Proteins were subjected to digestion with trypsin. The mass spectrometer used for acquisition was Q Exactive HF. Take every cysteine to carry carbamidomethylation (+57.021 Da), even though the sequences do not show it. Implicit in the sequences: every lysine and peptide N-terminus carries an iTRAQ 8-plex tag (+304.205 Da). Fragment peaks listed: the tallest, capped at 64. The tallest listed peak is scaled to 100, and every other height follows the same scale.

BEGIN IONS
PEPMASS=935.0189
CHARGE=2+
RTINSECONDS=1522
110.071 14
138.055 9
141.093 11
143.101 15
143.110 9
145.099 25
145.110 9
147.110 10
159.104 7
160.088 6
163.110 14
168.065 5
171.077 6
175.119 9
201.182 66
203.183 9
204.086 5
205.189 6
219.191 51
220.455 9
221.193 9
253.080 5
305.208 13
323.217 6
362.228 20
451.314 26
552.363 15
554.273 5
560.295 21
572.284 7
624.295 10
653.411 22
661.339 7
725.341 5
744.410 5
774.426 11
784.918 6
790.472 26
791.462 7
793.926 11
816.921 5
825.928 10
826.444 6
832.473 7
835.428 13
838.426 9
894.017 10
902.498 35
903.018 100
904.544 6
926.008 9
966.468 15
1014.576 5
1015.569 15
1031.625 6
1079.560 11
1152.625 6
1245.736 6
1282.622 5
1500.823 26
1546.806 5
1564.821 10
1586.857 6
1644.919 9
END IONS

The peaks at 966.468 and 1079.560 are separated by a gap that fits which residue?
Delta = 113.092; match: leucine or isoleucine (L/I) (residue mass 113.084).

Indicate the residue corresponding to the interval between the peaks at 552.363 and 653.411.
For a gap of 101.048, the match is threonine (T), with residue mass 101.048.

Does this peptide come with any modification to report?
Yes. What should be reported: oxidation on M2.

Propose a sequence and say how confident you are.
GM[Oxidation]DTIQIHTTK
Estimated confidence: 99%
Also possible: nothing close

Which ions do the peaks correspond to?
451.314 y1 +K, 552.363 y2 +T, 653.411 y3 +T, 790.472 y4 +H, 1031.625 y6 +QI, 1245.736 y8 +TI, 362.228 b1 +G, 624.295 b3 +M[Oxidation]D, 725.341 b4 +T, 838.426 b5 +I, 966.468 b6 +Q, 1079.560 b7 +I, 1014.576 y6-NH3, 560.295 b3-CH4SO, 661.339 b4-CH4SO, 774.426 b5-CH4SO, 1015.569 b7-CH4SO, 1152.625 b8-CH4SO, 903.018 prec-CH4SO^2+, 926.008 prec-H2O^2+, 110.071 imm H, 305.208 tag ion

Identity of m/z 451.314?
The identity of the m/z 451.314 peak is y1: the last residue (K), charge 1+.

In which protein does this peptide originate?
Syndecan (A0A126CRH6), residues 149 to 159 (not unique: other genes encoding it, 1).